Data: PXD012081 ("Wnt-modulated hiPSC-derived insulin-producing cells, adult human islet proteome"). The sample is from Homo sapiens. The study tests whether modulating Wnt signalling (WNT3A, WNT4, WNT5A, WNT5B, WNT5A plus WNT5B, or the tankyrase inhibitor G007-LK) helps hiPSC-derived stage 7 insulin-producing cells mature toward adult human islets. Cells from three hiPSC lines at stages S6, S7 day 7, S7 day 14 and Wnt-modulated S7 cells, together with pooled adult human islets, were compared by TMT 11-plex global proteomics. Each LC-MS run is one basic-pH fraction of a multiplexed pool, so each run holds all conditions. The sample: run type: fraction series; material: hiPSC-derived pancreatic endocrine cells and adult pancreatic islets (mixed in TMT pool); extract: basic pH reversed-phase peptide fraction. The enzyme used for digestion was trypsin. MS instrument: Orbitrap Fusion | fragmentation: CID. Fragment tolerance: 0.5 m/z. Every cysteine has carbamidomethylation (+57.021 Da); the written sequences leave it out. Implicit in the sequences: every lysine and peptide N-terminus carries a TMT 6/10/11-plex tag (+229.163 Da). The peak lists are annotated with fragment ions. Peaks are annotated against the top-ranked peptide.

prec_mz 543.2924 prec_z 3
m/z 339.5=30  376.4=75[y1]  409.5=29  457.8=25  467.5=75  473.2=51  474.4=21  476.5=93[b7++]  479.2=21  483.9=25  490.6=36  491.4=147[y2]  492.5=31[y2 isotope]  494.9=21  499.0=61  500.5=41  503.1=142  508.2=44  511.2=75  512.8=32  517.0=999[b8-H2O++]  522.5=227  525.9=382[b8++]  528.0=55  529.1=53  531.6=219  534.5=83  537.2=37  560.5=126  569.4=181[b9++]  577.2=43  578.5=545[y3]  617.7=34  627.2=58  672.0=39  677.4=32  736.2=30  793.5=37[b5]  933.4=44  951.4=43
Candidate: M[Oxidation]SISEGTVSDK - firm, 99%
Mods: oxidation on M1; Elemental formula: C62[13C]8H120N14[15N]2O25S; Calculated mass: 1626.8540 Da; Intensity explained: 57%; Bond coverage: 5 of 10; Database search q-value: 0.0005; Order taken from the database: M1-E5, G6-T7